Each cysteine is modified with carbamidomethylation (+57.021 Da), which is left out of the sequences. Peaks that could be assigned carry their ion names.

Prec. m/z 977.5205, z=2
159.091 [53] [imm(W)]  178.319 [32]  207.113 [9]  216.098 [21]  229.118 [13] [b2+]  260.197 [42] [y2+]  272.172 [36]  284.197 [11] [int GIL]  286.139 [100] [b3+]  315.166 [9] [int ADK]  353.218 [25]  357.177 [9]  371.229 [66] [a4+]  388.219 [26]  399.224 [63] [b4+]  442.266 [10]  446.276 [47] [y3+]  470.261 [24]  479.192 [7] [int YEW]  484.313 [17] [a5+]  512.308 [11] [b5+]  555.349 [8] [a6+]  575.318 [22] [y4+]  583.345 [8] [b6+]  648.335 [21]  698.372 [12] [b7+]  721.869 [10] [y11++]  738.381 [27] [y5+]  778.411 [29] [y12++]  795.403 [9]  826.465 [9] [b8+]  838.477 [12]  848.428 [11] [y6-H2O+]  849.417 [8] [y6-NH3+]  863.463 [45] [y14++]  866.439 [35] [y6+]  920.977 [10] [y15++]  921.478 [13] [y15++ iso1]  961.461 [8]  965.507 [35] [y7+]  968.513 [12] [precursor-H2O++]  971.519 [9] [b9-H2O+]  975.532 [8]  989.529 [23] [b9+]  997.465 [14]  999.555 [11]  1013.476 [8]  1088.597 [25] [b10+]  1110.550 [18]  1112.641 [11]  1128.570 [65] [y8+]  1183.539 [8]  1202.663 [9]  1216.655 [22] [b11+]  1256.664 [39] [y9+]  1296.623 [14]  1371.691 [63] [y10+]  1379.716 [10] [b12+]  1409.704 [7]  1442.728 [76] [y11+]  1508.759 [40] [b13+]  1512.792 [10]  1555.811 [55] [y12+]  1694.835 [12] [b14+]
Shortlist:
#1 LDGILADKYVQYEWLK, 99%
Formula: C93H140N20O26 | Precursor mass error: +0.9 ppm | Matched intensity: 77% | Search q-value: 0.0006 | Order not fixed by the main ion series: L15-K16

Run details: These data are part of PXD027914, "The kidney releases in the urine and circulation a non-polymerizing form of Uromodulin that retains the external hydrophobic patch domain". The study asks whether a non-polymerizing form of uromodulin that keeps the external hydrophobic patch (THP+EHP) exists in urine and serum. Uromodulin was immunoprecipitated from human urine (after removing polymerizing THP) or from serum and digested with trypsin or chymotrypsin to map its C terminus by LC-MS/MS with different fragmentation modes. The sample: organism: Homo sapiens; method: Orbitrap Fusion Lumos, trypsin digest, EThcD. Proteolytic enzyme: trypsin. The experiment used HCD for fragmentation.